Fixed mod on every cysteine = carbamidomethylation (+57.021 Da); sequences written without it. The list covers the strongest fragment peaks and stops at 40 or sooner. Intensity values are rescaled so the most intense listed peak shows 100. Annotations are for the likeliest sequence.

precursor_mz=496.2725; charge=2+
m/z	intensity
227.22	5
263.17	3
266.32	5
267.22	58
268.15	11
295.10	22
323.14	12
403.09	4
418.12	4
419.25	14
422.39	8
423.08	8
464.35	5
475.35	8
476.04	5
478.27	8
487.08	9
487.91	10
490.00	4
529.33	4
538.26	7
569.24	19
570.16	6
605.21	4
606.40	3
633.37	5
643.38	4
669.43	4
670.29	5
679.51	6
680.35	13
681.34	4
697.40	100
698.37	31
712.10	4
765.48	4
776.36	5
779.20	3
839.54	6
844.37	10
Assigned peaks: 266.32 -> y2 +LK[Label:13C(6)], 323.14 -> y3 +G, 422.39 -> y4 +V, 569.24 -> y5 +M[Oxidation], 697.40 -> y6 +Q, 844.37 -> y7 +F, 295.10 -> b2 +FF, 423.08 -> b3 +Q, 669.43 -> b5 +M[Oxidation]V, 839.54 -> b7 +GL, 680.35 -> y6-NH3, 267.22 -> a2, 487.08 -> prec-H2O²⁺, 681.34 -> y6-NH3+i, 698.37 -> y6+i
Possible peptides:
1. FFQM[Oxidation]VGLK[Label:13C(6)] (prob. 99%)
Formula: C41[13C]6H72N10O11S
Theoretical neutral mass: 990.5304 Da
Mass error: +0.0 ppm
Cleavages seen: 7 of 7
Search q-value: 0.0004
Organism: Mus musculus
Residues the ladder does not order: none

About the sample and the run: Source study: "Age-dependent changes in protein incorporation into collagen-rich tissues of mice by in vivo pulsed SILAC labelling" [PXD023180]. This one is from Mus musculus. Recorded for this sample: treatment: pulsed SILAC heavy lysine diet. Peptides were produced with trypsin as the protease. Which fragmentation method? CID. Fragment masses are of low resolution, good to about 0.5 m/z.